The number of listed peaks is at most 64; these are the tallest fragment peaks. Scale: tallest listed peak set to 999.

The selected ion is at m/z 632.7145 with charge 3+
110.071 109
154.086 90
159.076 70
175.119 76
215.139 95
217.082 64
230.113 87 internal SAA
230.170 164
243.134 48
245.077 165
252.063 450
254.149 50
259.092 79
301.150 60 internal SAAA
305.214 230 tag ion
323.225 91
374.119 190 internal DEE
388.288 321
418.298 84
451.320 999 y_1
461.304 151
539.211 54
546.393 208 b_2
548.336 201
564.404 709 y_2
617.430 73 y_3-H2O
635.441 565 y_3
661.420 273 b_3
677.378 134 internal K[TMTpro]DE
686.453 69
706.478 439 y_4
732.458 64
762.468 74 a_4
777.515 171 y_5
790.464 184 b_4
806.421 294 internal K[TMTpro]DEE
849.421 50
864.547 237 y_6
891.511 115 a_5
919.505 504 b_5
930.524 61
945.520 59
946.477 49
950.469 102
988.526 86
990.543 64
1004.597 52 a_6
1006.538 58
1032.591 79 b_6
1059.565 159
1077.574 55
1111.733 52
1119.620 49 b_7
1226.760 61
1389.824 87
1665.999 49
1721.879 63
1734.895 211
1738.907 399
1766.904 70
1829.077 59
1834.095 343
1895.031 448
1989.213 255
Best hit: LK[TMTpro]DEEISAAAIK[TMTpro]
Match probability: 0.99
Other contenders: none
Elemental formula: C72[13C]14H148N16[15N]4O26 | Theoretical neutral mass: 1895.1225 Da | Error: -0.4 ppm | Matched intensity: 52% | Backbone bonds with an ion: 10 of 11 | Source protein: Rho-associated protein kinase 2 (Rock2, Q62868) | Protein positions: 1006-1017 | Neutral mass: 1895.122 Da | Order not fixed by the main ion series: L1-K2

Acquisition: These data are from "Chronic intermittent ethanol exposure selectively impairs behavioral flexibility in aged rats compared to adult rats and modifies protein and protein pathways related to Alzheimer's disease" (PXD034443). Organism of origin: Rattus norvegicus. Recorded for this sample: material: hippocampus; time: young adult (8 weeks old at start); tmt mix: ethanol gavage and water gavage rats; fraction: 20. Digested with trypsin. Acquisition instrument: Q Exactive HF.